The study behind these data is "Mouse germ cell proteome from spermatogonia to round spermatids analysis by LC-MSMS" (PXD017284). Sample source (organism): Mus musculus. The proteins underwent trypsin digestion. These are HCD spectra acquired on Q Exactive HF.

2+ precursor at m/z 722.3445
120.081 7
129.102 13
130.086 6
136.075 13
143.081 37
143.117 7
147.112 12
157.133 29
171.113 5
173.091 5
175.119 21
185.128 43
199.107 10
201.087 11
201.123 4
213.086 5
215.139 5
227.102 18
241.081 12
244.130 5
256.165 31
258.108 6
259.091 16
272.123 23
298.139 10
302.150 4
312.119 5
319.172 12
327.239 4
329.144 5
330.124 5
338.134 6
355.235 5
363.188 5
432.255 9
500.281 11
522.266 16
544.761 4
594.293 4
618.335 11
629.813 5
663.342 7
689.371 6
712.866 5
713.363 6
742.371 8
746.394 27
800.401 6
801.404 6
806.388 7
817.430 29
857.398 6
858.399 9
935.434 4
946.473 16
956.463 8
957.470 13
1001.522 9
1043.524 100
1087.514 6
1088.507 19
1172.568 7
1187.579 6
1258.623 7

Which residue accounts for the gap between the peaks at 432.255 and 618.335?
The difference is 186.080, which corresponds to tryptophan (W), residue mass 186.079.

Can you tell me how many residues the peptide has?
It contains 14 residues.

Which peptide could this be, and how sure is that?
AAEEPEAGAWLGSR (confidence 99%)

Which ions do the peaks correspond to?
m/z 143.081: b2+
m/z 143.117: internal LG-CO
m/z 171.113: internal LG
m/z 173.091: internal AE-CO
m/z 175.119: y1+
m/z 199.107: internal EP-CO
m/z 201.087: internal AE
m/z 227.102: internal EP
m/z 241.081: internal EE-H2O
m/z 244.130: a3+
m/z 258.108: internal EAG
m/z 259.091: internal EE
m/z 272.123: b3+
m/z 298.139: internal PEA
m/z 319.172: y3+
m/z 329.144: internal EAGA
m/z 432.255: y4+
m/z 522.266: y10++
m/z 618.335: y5+
m/z 689.371: y6+
m/z 746.394: y7+
m/z 800.401: y8-NH3+
m/z 817.430: y8+
m/z 946.473: y9+
m/z 1043.524: y10+
m/z 1172.568: y11+